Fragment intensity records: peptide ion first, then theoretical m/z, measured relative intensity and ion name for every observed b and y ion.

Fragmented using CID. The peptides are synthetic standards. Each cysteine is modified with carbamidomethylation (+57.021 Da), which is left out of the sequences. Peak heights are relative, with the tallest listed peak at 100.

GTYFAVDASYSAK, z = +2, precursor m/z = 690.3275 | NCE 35
741.341 100 y7 / 840.410 81 y8 / 626.314 75 y6 / 911.447 69 y9 / 468.245 58 y4
912.410 56 b9 / 611.293 47 y11 2+ / 639.314 45 b6 / 754.341 41 b7 / 1058.515 40 y10
555.277 36 y5 / 540.245 29 b5 / 1075.473 22 b10 / 305.182 22 y3 / 825.378 22 b8
469.208 18 b4 / 1162.505 8 b11 / 1233.542 6 b12 / 322.140 6 b3 / 1221.579 5 y11
529.761 4 y10 2+ / 218.150 2 y2 / 456.227 1 y9 2+ / 371.174 1 y7 2+ / 661.817 1 y12 2+

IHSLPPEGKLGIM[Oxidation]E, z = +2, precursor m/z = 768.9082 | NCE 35
1242.720 100 b12 / 295.096 60 y2 / 695.382 56 b13 2+ / 1086.550 28 y10 / 1072.615 21 b10
465.201 13 y4 / 621.864 10 b12 2+ / 706.380 8 y6 / 645.372 7 b6 / 1286.666 5 y12
451.266 4 b4 / 251.150 3 b2 / 712.366 3 y13 2+ / 338.182 3 b3 / 565.322 3 b11 2+
1389.756 3 b13 / 989.497 3 y9 / 1129.636 2 b11 / 578.285 2 y5 / 1199.634 2 y11
536.811 2 b10 2+ / 543.779 2 y10 2+ / 831.436 1 b8 / 408.180 1 y3 / 774.414 1 b7
959.531 1 b9 / 548.319 1 b5 / 892.444 1 y8 / 495.252 1 y9 2+ / 600.321 1 y11 2+
416.222 1 b8 2+ / 382.205 1 y7 2+ / 480.269 1 b9 2+ / 763.402 1 y7

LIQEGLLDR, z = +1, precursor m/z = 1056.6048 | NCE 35
573.336 100 y5 / 654.382 8 b6 / 541.298 7 b5 / 882.493 6 b8 / 943.521 6 y8
702.378 6 y6 / 767.466 6 b7 / 830.437 5 y7 / 403.230 2 y3 / 355.234 2 b3
484.277 2 b4 / 516.314 2 y4

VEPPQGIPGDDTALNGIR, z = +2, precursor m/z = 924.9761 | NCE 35
810.921 100 y16 2+ / 1128.564 14 y11 / 721.388 10 b7 / 1298.670 1 y13 / 762.394 1 y15 2+
859.463 1 y8 / 744.436 1 y7 / 1241.648 1 y12 / 1523.781 1 y15 / 875.442 1 y17 2+
875.462 1 b9 / 608.304 1 b6 / 1620.834 1 y16 / 1390.685 1 b14 / 1031.512 1 y10
551.282 1 b5 / 1674.833 1 b17 / 459.267 1 y4 / 990.489 1 b10 / 818.441 1 b8
572.352 1 y5 / 1105.516 1 b11 / 1277.601 1 b13 / 713.868 1 y14 2+ / 345.224 1 y3
1206.564 1 b12 / 974.490 1 y9 / 643.389 1 y6 / 1504.728 1 b15 / 423.224 1 b4
564.786 1 y11 2+ / 326.171 1 b3 / 1426.729 1 y14 / 621.328 1 y12 2+ / 1561.749 1 b16
516.259 1 y10 2+ / 288.203 1 y2

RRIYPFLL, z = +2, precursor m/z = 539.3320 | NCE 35
473.785 100 b7 2+ / 417.243 80 b6 2+ / 426.294 26 b3 / 245.186 21 y2 / 489.307 15 y4
833.478 14 b6 / 589.357 13 b4 / 343.708 9 b5 2+ / 652.370 9 y5 / 313.210 6 b2
295.182 4 b4 2+ / 946.562 2 b7 / 392.254 2 y3 / 686.410 2 b5 / 921.556 2 y7
461.281 1 y7 2+ / 765.455 1 y6

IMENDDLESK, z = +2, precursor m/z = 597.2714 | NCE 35
949.411 100 y8 / 820.368 21 y7 / 245.132 17 b2 / 540.729 14 y9 2+ / 1080.451 11 y9
706.325 7 y6 / 234.145 7 y2 / 476.271 6 y4 / 374.174 5 b3 / 960.398 5 b8
363.187 5 y3 / 591.298 5 y5 / 475.209 3 y8 2+ / 488.217 3 b4 / 718.271 2 b6
831.355 2 b7 / 1047.430 2 b9 / 603.244 1 b5 / 296.153 1 y5 2+